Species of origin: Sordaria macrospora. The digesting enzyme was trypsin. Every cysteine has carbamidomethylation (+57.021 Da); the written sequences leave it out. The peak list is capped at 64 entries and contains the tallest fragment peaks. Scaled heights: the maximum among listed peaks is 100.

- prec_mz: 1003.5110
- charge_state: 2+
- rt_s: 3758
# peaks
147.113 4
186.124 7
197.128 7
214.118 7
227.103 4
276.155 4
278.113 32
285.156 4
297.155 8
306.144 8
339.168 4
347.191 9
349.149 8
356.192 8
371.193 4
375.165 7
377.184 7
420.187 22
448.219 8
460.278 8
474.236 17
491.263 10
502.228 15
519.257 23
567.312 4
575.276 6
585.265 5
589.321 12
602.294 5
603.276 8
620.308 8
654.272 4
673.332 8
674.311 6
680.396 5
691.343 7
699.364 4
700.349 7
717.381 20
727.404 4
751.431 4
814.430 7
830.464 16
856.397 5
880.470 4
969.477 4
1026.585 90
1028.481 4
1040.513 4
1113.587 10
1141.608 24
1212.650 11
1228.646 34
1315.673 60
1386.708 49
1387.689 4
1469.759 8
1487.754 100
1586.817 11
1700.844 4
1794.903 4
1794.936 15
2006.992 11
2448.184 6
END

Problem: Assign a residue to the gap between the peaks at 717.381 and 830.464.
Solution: The match is leucine or isoleucine (L/I): gap 113.083, residue mass 113.084.

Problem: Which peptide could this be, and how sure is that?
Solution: {"AAYNVTASSDPVIQELAEK": 0.99}

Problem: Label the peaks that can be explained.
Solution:
y1: 147.11
int NV-CO: 186.12
int PV: 197.13
int NV: 214.12
y2: 276.16
int YN: 278.11
b3: 306.14
y3: 347.19
int AYN: 349.15
int IQE: 371.19
int YNV: 377.18
b4: 420.19
int AYNV: 448.22
y4: 460.28
a5: 491.26
b5-NH3: 502.23
b5: 519.26
int PVIQE: 567.31
y5: 589.32
b6-H2O: 602.29
b6-NH3: 603.28
b6: 620.31
b7-H2O: 673.33
b7-NH3: 674.31
int PVIQEL: 680.40
b7: 691.34
y6-H2O: 699.36
y6-NH3: 700.35
y6: 717.38
y7: 830.46
y9: 1026.59
y10: 1141.61
y11: 1228.65
y12: 1315.67
y13: 1386.71
y14-H2O: 1469.76
y14: 1487.75
y15: 1586.82